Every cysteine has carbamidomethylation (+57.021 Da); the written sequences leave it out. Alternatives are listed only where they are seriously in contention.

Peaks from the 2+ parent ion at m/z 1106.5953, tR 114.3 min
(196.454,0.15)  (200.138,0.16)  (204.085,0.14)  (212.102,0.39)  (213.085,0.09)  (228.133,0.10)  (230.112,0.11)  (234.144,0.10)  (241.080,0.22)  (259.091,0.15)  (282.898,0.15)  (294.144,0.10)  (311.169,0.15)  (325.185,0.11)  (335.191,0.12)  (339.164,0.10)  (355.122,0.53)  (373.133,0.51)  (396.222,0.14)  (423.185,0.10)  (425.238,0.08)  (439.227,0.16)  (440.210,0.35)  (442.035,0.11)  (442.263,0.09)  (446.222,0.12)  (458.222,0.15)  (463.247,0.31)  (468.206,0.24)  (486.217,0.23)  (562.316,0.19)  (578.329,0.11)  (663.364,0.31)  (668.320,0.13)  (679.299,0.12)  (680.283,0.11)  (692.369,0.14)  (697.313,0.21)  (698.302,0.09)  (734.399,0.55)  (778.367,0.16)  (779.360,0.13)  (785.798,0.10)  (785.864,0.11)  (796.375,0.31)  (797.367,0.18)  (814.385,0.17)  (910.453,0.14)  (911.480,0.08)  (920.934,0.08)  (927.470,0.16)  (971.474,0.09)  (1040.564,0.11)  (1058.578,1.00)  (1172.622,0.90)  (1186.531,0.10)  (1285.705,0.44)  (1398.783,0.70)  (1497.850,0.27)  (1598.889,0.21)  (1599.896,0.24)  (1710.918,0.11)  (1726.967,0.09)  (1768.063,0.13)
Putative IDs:
- EENIQTVLINPNIATVQTSK	0.99
Precursor error: +0.6 ppm; Explained intensity: 76%; Backbone bonds with an ion: 15 of 19; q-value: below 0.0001; Protein: Multifunctional protein CAD (CAD, A0A671UBA5); Protein's organism: Sparus aurata; Observed mass: 2211.176 Da
Annotated peaks: y2 234.144, y3 335.191, y4 463.247, y5 562.316, y6 663.364, y7 734.399, y10 1058.578, y11 1172.622, y12 1285.705, y13 1398.783, y14 1497.850, y15 1598.889, y16 1726.967, b2 259.091, b3 373.133, b4 486.217, b7 814.385, b8 927.470, b9 1040.564, y4-NH3 446.222, b2-H2O 241.080, b3-H2O 355.122, b4-H2O 468.206, b6-H2O 697.313, b6-NH3 698.302, b7-H2O 796.375, b7-NH3 797.367, b8-NH3 910.453, a4 458.222, NI-CO internal 200.138, NP internal 212.102, NI internal 228.133, QT internal 230.112, INP internal 325.185, PNIA internal 396.222, INPN internal 439.227, IQTV internal 442.263, y15 isotope 1599.896

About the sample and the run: Sample organism: Sparus aurata. Recorded for this sample: material: skin mucus; treatment: hypoxia. Digestion of the proteins employed trypsin. Mass spectrometer: Q Exactive.